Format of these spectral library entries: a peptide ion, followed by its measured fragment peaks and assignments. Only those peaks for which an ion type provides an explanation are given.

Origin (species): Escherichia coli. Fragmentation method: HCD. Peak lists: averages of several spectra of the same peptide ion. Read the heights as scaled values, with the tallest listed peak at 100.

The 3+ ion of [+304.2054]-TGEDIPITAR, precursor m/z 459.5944
```
- 102.056 = 13 = imm E
- 145.100 = 15 = internal TA-CO
- 158.094 = 19 = y1-NH3
- 159.077 = 7 = internal GE-CO
- 173.094 = 10 = internal TA
- 175.120 = 60 = y1
- 183.150 = 47 = internal IP-CO
- 187.073 = 12 = internal GE
- 211.145 = 16 = internal IP
- 215.140 = 4 = internal IT
- 229.131 = 12 = y2-NH3
- 246.158 = 6 = y2
- 279.176 = 18 = y5²⁺
- 302.099 = 5 = internal GED
- 305.211 = 9 = tag ion
- 312.196 = 7 = internal PIT
- 330.180 = 13 = y3-NH3
- 347.206 = 42 = y3
- 406.260 = 14 = b1
- 445.271 = 3 = b2-H2O
- 463.283 = 11 = b2
- 540.318 = 8 = y5-NH3
- 557.345 = 100 = y5
- 564.333 = 4 = a3
- 592.327 = 15 = b3
- 689.345 = 6 = b4-H2O
- 707.354 = 81 = b4
```
Posterior probability: 0.99

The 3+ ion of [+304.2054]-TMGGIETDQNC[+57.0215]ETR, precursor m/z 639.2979
```
- 101.072 = 18 = imm Q
- 102.056 = 34 = imm E
- 104.054 = 19 = imm M
- 158.094 = 17 = y1-NH3
- 175.120 = 73 = y1
- 276.167 = 34 = y2
- 305.212 = 37 = tag ion
- 406.259 = 33 = b1
- 537.298 = 14 = b2
- 565.243 = 16 = y4
- 594.322 = 27 = b3
- 633.328 = 12 = b4-H2O
- 651.344 = 100 = b4
- 679.281 = 29 = y5
- 736.434 = 19 = a5
- 764.428 = 21 = b5
- 790.321 = 22 = y6-NH3
- 807.335 = 26 = y6
- 922.369 = 18 = y7
- 1023.407 = 23 = y8
```
Posterior probability: 0.99